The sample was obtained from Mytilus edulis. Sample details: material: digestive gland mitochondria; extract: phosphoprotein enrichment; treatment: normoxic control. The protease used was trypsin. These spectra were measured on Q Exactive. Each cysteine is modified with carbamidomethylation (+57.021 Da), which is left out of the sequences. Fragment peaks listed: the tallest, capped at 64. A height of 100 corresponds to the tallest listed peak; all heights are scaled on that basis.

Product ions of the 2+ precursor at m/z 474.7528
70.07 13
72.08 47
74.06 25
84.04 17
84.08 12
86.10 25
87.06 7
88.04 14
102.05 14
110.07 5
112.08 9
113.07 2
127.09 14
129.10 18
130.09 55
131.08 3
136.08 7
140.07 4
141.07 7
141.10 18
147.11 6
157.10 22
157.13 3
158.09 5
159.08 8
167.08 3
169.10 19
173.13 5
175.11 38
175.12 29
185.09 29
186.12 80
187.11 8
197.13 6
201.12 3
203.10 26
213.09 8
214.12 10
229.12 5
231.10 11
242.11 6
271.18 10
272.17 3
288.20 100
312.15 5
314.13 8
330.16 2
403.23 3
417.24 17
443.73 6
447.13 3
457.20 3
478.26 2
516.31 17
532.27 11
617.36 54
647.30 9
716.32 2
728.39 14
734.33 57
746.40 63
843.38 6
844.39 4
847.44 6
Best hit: TTETVEIR (confidence 0.99)
PTMs: none | Calculated mass: 947.4924 Da | Bonds covered: 6 of 7 | Taxon: Mytilus edulis | Measured neutral mass: 947.491 Da | Residues the ladder does not order: none
Annotated peaks: 72.08 imm(V), 74.06 a1, 84.04 imm(E-H2O), 86.10 imm(L/I), 102.05 imm(E), 158.09 y1-NH3, 173.13 internal-TV-CO, 175.11 a2, 175.12 y1, 185.09 b2-H2O, 201.12 internal-TV, 203.10 b2, 213.09 internal-TE-H2O, 229.12 internal-VE, 231.10 internal-TE, 271.18 y2-NH3, 288.20 y2, 312.15 internal-ETV-H2O, 314.13 b3-H2O, 330.16 internal-ETV, 417.24 y3, 516.31 y4, 617.36 y5, 728.39 y6-H2O, 746.40 y6